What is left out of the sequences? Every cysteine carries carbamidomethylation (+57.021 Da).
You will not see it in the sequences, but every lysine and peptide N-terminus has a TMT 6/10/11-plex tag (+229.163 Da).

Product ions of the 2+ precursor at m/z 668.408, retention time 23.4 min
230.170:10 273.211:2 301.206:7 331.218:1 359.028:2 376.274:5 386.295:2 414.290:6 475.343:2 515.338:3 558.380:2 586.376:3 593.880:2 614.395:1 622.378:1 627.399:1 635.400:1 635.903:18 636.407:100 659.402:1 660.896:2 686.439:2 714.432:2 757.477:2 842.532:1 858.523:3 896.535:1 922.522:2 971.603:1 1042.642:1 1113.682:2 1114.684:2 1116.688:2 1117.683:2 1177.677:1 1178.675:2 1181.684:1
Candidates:
  AITAQM[Oxidation]VK (99%)
Mods: oxidation on M6; Chemical formula: C53[13C]8H108N12[15N]2O16S; Share of listed intensity explained: 78%; Bond coverage: 7 of 7; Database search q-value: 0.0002; Protein: Elongation factor Ts (tsf, A0A6P1ZKE4); Observed mass: 1334.801 Da
Peak annotations:
230.170 → intact tag
273.211 → a1
301.206 → b1
376.274 → y1
386.295 → a2
414.290 → b2
475.343 → y2
515.338 → b3
558.380 → a4
586.376 → b4
622.378 → y3
636.407 → p-CH4SO^2
659.402 → p-H2O^2
686.439 → a5
714.432 → b5
757.477 → y5-CH4SO
858.523 → y6-CH4SO
896.535 → b7-CH4SO
922.522 → y6
971.603 → y7-CH4SO

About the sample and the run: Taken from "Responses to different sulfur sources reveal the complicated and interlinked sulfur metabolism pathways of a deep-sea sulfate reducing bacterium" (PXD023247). Biological source: Oceanidesulfovibrio marinus. The peptides come from proteins digested with trypsin. Setup: Q Exactive Plus, HCD.